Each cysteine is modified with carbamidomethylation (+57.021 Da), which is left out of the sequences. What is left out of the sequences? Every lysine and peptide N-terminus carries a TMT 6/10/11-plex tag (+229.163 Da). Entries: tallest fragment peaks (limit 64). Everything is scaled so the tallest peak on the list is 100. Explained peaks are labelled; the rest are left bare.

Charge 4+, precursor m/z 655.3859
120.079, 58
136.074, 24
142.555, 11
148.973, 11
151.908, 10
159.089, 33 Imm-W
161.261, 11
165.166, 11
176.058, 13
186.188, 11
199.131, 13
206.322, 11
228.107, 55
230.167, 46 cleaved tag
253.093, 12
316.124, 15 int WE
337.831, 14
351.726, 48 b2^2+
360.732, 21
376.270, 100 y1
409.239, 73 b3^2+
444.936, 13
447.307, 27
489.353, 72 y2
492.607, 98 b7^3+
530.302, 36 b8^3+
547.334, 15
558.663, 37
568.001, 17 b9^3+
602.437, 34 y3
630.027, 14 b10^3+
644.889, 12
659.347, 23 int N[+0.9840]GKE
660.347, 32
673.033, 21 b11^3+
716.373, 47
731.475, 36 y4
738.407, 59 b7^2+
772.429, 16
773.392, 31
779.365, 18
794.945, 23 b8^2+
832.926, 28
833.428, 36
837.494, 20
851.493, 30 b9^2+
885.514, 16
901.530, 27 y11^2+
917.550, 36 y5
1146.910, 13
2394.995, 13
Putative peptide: KN[+0.9840]N[+0.9840]GKEDLIWEILK, near certain, 99%
PTMs: deamidation on N2 and deamidation on N3
Chemical formula: C109[13C]16H204N22[15N]4O33
Monoisotopic mass: 2617.5502 Da
Precursor mass error: -13.6 ppm
Matched intensity: 56%
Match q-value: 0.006
Species: Mus musculus
Neutral mass: 2617.514 Da

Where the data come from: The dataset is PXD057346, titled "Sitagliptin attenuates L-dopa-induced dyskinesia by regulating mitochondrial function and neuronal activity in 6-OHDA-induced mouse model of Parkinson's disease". The sample was obtained from Mus musculus. The digest was prepared with trypsin. Acquisition: HCD on Orbitrap Exploris 240.